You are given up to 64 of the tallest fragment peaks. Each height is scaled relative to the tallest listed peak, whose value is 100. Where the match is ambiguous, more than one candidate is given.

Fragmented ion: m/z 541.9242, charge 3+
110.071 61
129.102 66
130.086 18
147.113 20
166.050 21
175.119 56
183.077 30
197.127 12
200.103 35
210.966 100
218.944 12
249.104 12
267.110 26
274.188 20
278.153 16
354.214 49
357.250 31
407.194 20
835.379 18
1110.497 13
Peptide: AQADKFQYQHEMK
Conf.: secure, 99%
Elemental formula: C71H106N20O22S; Theoretical neutral mass: 1622.7511 Da; Mass error: -0.2 ppm; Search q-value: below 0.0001; Source protein: tRNA uridine 5-carboxymethylaminomethyl modification enzyme MnmG (mnmG, P25812); Protein positions: 98-110; Neutral mass: 1622.751 Da; Residues whose order the peaks leave open: A1-Q2, A3-K5, F6-Q7, Y8-H10
Labelled peaks: imm H 110.071, y1-H2O 129.102, y1-NH3 130.086, y1 147.113, b2-NH3 183.077, b2 200.103, y2 278.153, y3 407.194, y6 835.379, y8 1110.497

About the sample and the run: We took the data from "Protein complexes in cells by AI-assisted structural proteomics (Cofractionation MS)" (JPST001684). Organism: Bacillus subtilis subsp. subtilis str. 168. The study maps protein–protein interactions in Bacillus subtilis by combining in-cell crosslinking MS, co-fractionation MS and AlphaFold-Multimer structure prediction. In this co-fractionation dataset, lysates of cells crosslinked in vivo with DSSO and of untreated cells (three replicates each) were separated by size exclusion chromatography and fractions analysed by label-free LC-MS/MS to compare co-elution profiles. Conditions of this sample: strain: 168. Digestion protease: trypsin. Spectra were acquired on Q Exactive.